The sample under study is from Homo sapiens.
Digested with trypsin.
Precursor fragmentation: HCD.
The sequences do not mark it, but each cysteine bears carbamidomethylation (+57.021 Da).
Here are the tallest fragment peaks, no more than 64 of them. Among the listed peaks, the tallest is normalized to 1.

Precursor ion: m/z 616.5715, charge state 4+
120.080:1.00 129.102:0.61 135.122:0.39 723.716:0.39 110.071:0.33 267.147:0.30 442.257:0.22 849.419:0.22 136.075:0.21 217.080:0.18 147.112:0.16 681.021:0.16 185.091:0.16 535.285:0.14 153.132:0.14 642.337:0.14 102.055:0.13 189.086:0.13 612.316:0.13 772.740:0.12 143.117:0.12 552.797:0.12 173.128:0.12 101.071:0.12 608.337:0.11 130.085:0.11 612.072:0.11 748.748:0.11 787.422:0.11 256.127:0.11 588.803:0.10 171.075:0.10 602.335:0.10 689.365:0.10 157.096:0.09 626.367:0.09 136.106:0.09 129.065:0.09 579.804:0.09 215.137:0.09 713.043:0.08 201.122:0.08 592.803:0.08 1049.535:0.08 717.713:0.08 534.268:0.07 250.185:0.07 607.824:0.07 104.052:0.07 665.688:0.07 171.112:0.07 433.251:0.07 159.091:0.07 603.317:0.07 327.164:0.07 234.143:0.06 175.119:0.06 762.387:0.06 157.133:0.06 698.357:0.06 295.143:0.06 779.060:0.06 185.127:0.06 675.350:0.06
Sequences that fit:
#1 FFKERVMEIVDADEKVRHSK (firm, 99%)
Mods: none | Molecular formula: C109H175N31O32S | Monoisotopic mass: 2462.2740 Da | Protein match: FACT complex subunit SPT16 (SUPT16H, Q9Y5B9) | Position in protein: 197-216
Peaks accounted for:
* 147.11 = y1
* 234.14 = y2
* 626.37 = y5
* 442.26 = y7++
* 535.29 = y9++
* 592.80 = y10++
* 642.34 = y11++
* 681.02 = y17+++
* 723.72 = y18+++
* 772.74 = y19+++
* 579.80 = y19++++
* 295.14 = b2
* 534.27 = b8++
* 698.36 = b17+++
* 129.10 = y1-H2O
* 130.09 = y1-NH3
* 433.25 = y7-H2O++
* 267.15 = a2
* 612.07 = precursor-H2O++++
* 612.32 = precursor-NH3++++
* 102.06 = imm. E
* 104.05 = imm. M
* 110.07 = imm. H
* 120.08 = imm. F